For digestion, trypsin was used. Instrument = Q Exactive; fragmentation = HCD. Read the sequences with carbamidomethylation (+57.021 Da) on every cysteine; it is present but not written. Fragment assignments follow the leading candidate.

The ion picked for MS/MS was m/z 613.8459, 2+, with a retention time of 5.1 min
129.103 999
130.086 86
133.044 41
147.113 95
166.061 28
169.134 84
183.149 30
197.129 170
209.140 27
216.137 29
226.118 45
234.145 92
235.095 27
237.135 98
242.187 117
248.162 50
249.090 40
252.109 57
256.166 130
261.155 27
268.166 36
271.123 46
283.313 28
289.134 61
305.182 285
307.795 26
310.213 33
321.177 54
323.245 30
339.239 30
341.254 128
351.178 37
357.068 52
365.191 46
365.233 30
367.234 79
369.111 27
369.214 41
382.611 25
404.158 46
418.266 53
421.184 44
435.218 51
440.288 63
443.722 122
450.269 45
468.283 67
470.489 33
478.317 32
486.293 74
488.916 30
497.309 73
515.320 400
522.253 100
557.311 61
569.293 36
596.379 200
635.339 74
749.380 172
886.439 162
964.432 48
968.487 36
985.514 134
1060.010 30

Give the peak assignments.
y1 at 147.113 | y2 at 234.145 | y3 at 321.177 | y4 at 435.218 | y5 at 522.253 | y6 at 635.339 | y7 at 749.380 | y8 at 886.439 | y8++ at 443.722 | y9 at 985.514 | y10++ at 557.311 | b2 at 242.187 | b3 at 341.254 | b4 at 478.317 | y1-H2O at 129.103 | y1-NH3 at 130.086 | y2-H2O at 216.137 | y9-NH3 at 968.487 | b3-H2O at 323.245 | VHN internal at 351.178 | HNI internal at 365.191 | KVH internal at 365.233

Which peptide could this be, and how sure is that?
IKVHNISNSSK
Conf.: almost certain

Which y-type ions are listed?
y1, y2, y3, y4, y5, y6, y7, y8, y9 and y10.

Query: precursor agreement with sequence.
Calculated m/z: 613.8462; error: -0.5 ppm.

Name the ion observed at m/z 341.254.
For m/z 341.254, the assignment is b3: the first 3 residues (IKV), charge 1+.

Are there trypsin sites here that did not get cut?
Number missed: 1, directly after K2.